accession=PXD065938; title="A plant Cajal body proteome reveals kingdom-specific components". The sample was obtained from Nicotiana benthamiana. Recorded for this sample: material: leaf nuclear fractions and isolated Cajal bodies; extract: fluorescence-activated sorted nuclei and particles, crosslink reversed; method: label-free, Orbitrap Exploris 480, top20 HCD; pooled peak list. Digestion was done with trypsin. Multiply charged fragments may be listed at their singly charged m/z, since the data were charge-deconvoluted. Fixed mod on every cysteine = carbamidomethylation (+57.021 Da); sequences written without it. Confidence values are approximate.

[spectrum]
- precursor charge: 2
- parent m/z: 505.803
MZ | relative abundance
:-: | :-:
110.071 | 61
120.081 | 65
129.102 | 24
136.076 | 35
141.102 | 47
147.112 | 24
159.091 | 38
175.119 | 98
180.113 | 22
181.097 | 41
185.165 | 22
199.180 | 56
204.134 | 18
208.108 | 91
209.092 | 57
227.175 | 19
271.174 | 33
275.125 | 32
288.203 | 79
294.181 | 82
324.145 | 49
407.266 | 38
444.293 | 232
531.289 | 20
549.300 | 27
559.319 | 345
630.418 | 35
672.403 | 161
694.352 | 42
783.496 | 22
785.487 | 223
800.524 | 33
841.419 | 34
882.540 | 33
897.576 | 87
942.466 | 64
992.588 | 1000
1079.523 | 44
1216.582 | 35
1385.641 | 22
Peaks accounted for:
y1 +R 175.12
y2 +L 288.20
y4 +GV 444.29
y5 +D 559.32
y6 +L 672.40
y7 +L 785.49
y8 +P 882.54
y2-17 271.17
b2-18 208.11
b2-17 209.09
b5-18 549.30
First choice: QPLLDGVLR (very high, 99%)
Modifications: none
Calculated mass: 1009.5920 Da
Backbone bonds with an ion: 7 of 8
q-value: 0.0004
Measured neutral mass: 1009.591 Da
Order taken from the database: G6-V7